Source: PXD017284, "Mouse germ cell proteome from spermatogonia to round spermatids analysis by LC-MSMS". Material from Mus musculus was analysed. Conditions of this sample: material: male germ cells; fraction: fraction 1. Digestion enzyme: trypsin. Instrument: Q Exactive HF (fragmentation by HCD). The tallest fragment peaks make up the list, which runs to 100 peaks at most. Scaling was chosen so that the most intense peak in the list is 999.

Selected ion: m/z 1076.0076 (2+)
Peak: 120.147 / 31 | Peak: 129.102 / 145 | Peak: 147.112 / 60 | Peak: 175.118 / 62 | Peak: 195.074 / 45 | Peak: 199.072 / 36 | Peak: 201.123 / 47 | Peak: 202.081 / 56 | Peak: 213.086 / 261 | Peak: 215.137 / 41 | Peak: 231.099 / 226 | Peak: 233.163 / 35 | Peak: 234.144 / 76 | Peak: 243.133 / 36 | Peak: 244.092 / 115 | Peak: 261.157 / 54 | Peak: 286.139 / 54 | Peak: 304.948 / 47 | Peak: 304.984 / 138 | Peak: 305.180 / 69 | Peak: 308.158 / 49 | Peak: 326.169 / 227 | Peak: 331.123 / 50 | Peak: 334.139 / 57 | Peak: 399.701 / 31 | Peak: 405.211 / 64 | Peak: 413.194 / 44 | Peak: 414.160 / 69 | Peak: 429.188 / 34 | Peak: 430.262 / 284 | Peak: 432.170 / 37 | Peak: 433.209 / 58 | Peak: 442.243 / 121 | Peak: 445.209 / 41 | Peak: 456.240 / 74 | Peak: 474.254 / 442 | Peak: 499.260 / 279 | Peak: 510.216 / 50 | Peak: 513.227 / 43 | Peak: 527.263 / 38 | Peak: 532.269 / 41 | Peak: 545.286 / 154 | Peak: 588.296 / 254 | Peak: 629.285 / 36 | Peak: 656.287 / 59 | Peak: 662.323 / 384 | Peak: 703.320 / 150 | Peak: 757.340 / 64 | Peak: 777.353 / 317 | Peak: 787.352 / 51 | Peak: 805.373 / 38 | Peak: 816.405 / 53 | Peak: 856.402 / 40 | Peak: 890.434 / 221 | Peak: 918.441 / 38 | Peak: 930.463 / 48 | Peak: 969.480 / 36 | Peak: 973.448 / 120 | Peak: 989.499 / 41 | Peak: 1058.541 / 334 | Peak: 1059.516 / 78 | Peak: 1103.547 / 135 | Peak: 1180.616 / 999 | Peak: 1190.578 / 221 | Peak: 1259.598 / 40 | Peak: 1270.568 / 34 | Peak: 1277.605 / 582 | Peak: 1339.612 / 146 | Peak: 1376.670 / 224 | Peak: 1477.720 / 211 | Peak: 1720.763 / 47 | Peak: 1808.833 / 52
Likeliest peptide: ETLSNETVSSNVIDYGHASK, probability 99%
PTMs: none
Formula: C90H143N25O36
Calculated mass: 2150.0128 Da
Precursor error: -5.6 ppm
Share of listed intensity explained: 49%
Bonds covered: 15 of 19
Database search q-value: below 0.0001
Order not fixed by the main ion series: E1-T2, L3-E6
Annotated peaks: 1277.61 = y12+, 662.32 = y6+, 777.35 = y7+, 499.26 = y5+, 213.09 = b2-H2O+, 326.17 = b3-H2O+, 231.10 = b2+, 1376.67 = y13+, 1190.58 = y11+, 890.43 = y8+, 1477.72 = y14+, 129.10 = y1-H2O+, 1103.55 = y10+, 442.24 = y4+, 244.09 = NE internal, 234.14 = y2+, 305.18 = y3+, 757.34 = b7-H2O+, 147.11 = y1+, 656.29 = b6-H2O+, 202.08 = SN internal, 331.12 = SNE internal, 201.12 = LS internal, 215.14 = TL internal, 989.50 = y9+, 1259.60 = y12-H2O+, 856.40 = b8-H2O+, 432.17 = SNET internal, 429.19 = YGHA internal